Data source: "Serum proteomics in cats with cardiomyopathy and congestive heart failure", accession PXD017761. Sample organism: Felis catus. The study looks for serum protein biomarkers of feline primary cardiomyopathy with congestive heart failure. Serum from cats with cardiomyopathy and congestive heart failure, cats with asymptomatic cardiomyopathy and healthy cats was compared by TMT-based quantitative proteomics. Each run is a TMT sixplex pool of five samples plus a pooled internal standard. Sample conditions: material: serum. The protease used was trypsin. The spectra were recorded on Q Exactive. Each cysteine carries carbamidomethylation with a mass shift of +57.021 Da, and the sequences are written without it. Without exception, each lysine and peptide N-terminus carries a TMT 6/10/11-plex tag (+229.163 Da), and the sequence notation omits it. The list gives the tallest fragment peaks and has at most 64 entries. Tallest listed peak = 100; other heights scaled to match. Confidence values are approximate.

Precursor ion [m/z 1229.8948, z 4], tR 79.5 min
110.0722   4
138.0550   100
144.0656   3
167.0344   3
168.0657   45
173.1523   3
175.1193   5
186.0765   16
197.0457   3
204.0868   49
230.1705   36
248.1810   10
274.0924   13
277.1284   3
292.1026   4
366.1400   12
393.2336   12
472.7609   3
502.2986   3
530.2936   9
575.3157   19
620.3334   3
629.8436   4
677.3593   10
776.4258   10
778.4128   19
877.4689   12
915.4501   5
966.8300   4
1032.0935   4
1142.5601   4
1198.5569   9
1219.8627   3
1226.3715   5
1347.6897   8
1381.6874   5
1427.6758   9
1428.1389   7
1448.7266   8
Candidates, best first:
1) YHFVTPLTSMVVTKPEDNEDQTAIADKPGEGPADTEVAR - 0.90
Modifications: only the fixed ones | Calculated mass: 4915.5158 Da | Error: +7.0 ppm | Protein match: Inter-alpha-trypsin inhibitor heavy chain H3 (ITIH3, A0ABI8ADJ3) | Protein positions: 585-623 | Species: Felis catus | Order taken from the database: P6-K14, P15-D20, Q21-D26, P28-E30, G31-D34, T35-A38
Peak annotations:
110.0722	H immonium
175.1193	y1
230.1705	whole tag
393.2336	b1
502.2986	a2
530.2936	b2
575.3157	y5
677.3593	b3
776.4258	b4
778.4128	y13 2+
877.4689	b5
915.4501	y9
1032.0935	b14 2+
1198.5569	y12
1381.6874	b20 2+
1427.6758	y25 2+